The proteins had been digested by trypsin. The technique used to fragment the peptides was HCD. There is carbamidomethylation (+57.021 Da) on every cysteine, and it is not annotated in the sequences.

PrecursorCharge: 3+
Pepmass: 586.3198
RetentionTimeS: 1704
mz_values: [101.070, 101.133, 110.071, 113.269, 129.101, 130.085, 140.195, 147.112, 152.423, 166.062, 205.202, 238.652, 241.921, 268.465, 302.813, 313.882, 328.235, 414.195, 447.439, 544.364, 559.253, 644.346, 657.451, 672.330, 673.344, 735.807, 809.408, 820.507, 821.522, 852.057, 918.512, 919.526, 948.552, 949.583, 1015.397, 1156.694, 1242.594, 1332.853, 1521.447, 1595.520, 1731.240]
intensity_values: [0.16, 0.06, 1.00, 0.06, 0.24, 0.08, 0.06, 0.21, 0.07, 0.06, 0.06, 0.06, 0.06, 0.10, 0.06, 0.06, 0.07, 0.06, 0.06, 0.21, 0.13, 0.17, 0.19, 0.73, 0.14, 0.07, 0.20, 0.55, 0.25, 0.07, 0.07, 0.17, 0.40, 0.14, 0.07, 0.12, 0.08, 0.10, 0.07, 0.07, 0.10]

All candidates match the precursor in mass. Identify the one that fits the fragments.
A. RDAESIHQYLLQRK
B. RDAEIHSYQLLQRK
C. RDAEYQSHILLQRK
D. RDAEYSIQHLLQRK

Choose A, RDAESIHQYLLQRK.

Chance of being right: 99%
Fragment matches: imm. Q = 101.07; imm. H = 110.07; y1-H2O = 129.10; y1-NH3 = 130.09; y1 = 147.11; y4 = 544.36; b5 = 559.25; y5 = 657.45; b6 = 672.33; y6 = 820.51; y7 = 948.55